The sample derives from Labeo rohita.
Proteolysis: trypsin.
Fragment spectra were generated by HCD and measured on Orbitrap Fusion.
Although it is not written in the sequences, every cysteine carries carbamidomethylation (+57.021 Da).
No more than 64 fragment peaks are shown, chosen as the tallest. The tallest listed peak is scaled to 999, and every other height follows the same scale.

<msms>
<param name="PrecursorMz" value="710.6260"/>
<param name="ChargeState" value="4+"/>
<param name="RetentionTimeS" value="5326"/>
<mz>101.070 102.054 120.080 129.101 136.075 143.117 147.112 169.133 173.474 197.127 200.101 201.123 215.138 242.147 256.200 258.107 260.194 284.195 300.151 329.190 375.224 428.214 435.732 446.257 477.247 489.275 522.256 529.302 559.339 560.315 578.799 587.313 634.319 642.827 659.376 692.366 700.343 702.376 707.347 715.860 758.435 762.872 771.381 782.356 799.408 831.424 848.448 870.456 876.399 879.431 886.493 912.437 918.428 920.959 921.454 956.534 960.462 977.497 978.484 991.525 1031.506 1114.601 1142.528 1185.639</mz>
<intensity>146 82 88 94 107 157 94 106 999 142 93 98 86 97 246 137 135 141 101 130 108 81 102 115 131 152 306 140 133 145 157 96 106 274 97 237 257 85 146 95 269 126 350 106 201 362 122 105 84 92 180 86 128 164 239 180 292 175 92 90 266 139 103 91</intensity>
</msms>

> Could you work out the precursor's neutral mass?
A neutral mass of 2838.475 Da follows from (m/z − 1.00728) × 4.

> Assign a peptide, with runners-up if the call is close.
RKLEAESNDLQEQIADLQAQIADLK
Certainty: high, 99%

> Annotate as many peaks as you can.
imm Q = 101.07, imm E = 102.05, y1-H2O = 129.10, y1 = 147.11, y2 = 260.19, internal IAD = 300.15, y3 = 375.22, internal QIAD = 428.21, y4 = 446.26, b9^2+ = 522.26, y5 = 559.34, b10^2+ = 578.80, b11-NH3^2+ = 634.32, b11^2+ = 642.83, b12^2+ = 707.35, y7 = 758.44, b13^2+ = 771.38, y8 = 886.49, b16-NH3^2+ = 912.44, b17^2+ = 977.50, y10 = 1114.60, y11 = 1185.64
Further peaks fit a co-eluting peptide: ELDKPFLLPVEGVYSIPGR (3+, m/z 710.40): y3 = 329.19, y5 = 529.30, y6 = 692.37, b8 = 956.53